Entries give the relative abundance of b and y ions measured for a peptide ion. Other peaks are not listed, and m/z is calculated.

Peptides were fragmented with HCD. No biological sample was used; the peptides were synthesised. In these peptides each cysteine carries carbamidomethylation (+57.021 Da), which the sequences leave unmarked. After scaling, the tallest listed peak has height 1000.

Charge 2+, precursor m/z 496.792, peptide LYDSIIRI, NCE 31
<pre>
716.430;1000 [y6+]
879.493;340 [y7+]
601.403;320 [y5+]
401.287;90 [y3+]
277.155;80 [b2+]
288.203;50 [y2+]
514.371;50 [y4+]
392.182;30 [b3+]
132.102;20 [y1+]
479.214;20 [b4+]
861.483;20 [b7+]
</pre>

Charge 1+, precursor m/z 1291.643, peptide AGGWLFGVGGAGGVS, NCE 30
<pre>
485.251;1000 [b5+]
689.341;940 [b7+]
788.409;920 [b8+]
372.167;750 [b4+]
660.331;690 [y9+]
632.319;620 [b6+]
504.241;600 [y7+]
807.400;550 [y10+]
603.310;420 [y8+]
902.452;300 [b10+]
845.430;250 [b9+]
973.489;250 [b11+]
447.220;170 [y6+]
1087.532;150 [b13+]
920.484;110 [y11+]
1030.510;100 [b12+]
1186.600;100 [b14+]
319.161;40 [y4+]
186.087;30 [b3+]
</pre>

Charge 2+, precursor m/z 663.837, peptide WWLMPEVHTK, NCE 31
<pre>
710.383;1000 [y6+]
954.508;830 [y8+]
373.166;700 [b2+]
841.424;490 [y7+]
486.250;310 [b3+]
385.219;300 [y3+]
484.288;170 [y4+]
1140.587;150 [y9+]
248.160;80 [y2+]
355.695;60 [y6++]
147.113;50 [y1+]
1180.561;50 [b9+]
613.330;40 [y5+]
570.797;10 [y9++]
617.290;10 [b4+]
</pre>

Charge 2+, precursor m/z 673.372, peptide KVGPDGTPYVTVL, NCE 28
<pre>
1115.573;1000 [b11+]
1014.525;931 [b10+]
558.290;759 [b11++]
231.170;707 [y2+]
915.457;689 [b9+]
655.341;517 [b7+]
507.766;224 [b10++]
332.218;190 [y3+]
607.824;172 [b12++]
458.232;155 [b9++]
497.272;103 [b5+]
132.102;86 [y1+]
376.701;86 [b8++]
691.403;86 [y6+]
1214.642;69 [b12+]
228.171;52 [b2+]
285.192;34 [b3+]
</pre>

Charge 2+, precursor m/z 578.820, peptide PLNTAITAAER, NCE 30
<pre>
946.495;1000 [y9+]
731.405;540 [y7+]
660.367;460 [y6+]
211.144;450 [b2+]
547.283;380 [y5+]
832.452;340 [y8+]
325.187;280 [b3+]
1059.579;200 [y10+]
175.119;140 [y1+]
426.235;130 [b4+]
446.236;70 [y4+]
497.272;60 [b5+]
375.199;50 [y3+]
610.356;30 [b6+]
530.293;20 [y10++]
304.162;10 [y2+]
982.520;10 [b10+]
</pre>

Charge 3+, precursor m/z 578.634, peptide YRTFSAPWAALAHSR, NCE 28
<pre>
726.357;1000 [b6+]
654.368;730 [y6+]
725.405;630 [y7+]
470.247;590 [y4+]
583.331;480 [y5+]
504.772;350 [y9++]
540.767;350 [b9++]
412.208;310 [b7++]
399.210;260 [y3+]
1009.489;230 [b8+]
911.485;220 [y8+]
576.285;190 [b10++]
1151.563;190 [b10+]
327.688;150 [y6++]
363.206;150 [y7++]
292.169;120 [y5++]
1080.526;120 [b9+]
235.627;80 [y4++]
262.151;80 [y2+]
200.109;50 [y3++]
1008.537;50 [y9+]
823.410;40 [b7+]
175.119;30 [y1+]
363.682;30 [b6++]
540.291;30 [y10++]
632.827;30 [b11++]
1335.684;30 [b12+]
1264.647;20 [b11+]
456.246;10 [y8++]
780.391;10 [b14++]
</pre>

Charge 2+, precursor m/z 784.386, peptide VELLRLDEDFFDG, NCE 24
<pre>
1230.636;1000 [b10+]
1083.568;490 [b9+]
338.135;390 [y3+]
191.066;300 [y2+]
229.118;300 [b2+]
746.870;300 [b12++]
615.822;250 [b10++]
1377.705;210 [b11+]
542.288;190 [b9++]
968.541;170 [b8+]
839.499;130 [b7+]
342.202;120 [b3+]
611.388;100 [b5+]
689.356;100 [b11++]
724.472;90 [b6+]
1339.653;80 [y11+]
485.203;60 [y4+]
1113.485;50 [y9+]
1226.569;30 [y10+]
455.286;20 [b4+]
600.230;20 [y5+]
957.384;20 [y8+]
</pre>

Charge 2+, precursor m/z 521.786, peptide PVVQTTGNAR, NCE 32
<pre>
846.443;1000 [y8+]
197.128;690 [b2+]
747.374;590 [y7+]
619.316;450 [y6+]
945.511;200 [y9+]
518.268;160 [y5+]
296.197;140 [b3+]
175.119;100 [y1+]
417.220;70 [y4+]
424.255;50 [b4+]
246.156;20 [y2+]
423.725;20 [y8++]
</pre>

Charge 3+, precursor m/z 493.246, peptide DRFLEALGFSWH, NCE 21
<pre>
633.278;1000 [y5+]
732.367;860 [b6+]
366.687;210 [b6++]
576.257;200 [y4+]
661.330;200 [b5+]
373.685;190 [y6++]
429.188;170 [y3+]
423.229;140 [b7++]
845.452;110 [b7+]
746.362;100 [y6+]
156.077;90 [y1+]
451.740;80 [b8++]
317.143;70 [y5++]
532.288;70 [b4+]
288.632;60 [y4++]
902.473;60 [b8+]
331.169;50 [b5++]
342.156;40 [y2+]
817.399;40 [y7+]
419.204;20 [b3+]
</pre>

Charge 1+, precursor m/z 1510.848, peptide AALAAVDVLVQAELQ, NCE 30
<pre>
711.404;1000 [b8+]
612.335;800 [b7+]
824.488;730 [b9+]
497.308;430 [b6+]
398.240;370 [b5+]
923.556;260 [b10+]
327.203;250 [b4+]
256.166;150 [b3+]
1122.652;140 [b12+]
260.160;70 [y2+]
147.076;50 [y1+]
</pre>

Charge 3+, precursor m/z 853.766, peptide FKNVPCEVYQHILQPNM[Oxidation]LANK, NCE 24
<pre>
1036.009;1000 [y17++]
489.282;346 [b4+]
1142.564;308 [y19++]
803.408;269 [y7+]
276.171;231 [b2+]
758.374;231 [b12++]
1044.551;231 [y9+]
878.946;192 [b14++]
701.832;154 [b11++]
390.214;115 [b3+]
814.916;115 [b13++]
1085.543;115 [y18++]
931.467;77 [y8+]
1157.635;77 [y10+]
261.156;38 [y2+]
647.850;38 [y11++]
</pre>

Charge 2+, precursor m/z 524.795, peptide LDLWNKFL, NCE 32
<pre>
229.118;1000 [b2+]
707.388;650 [y5+]
521.308;480 [y4+]
407.265;420 [y3+]
935.499;410 [y7+]
132.102;380 [y1+]
820.472;320 [y6+]
917.488;260 [b7+]
342.202;200 [b3+]
279.170;160 [y2+]
528.282;100 [b4+]
642.325;80 [b5+]
410.739;70 [y6++]
770.420;70 [b6+]
</pre>

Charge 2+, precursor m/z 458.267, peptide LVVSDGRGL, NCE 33
<pre>
703.373;1000 [y7+]
604.305;540 [y6+]
402.246;390 [y4+]
213.160;380 [b2+]
517.273;120 [y5+]
802.442;90 [y8+]
312.228;10 [b3+]
</pre>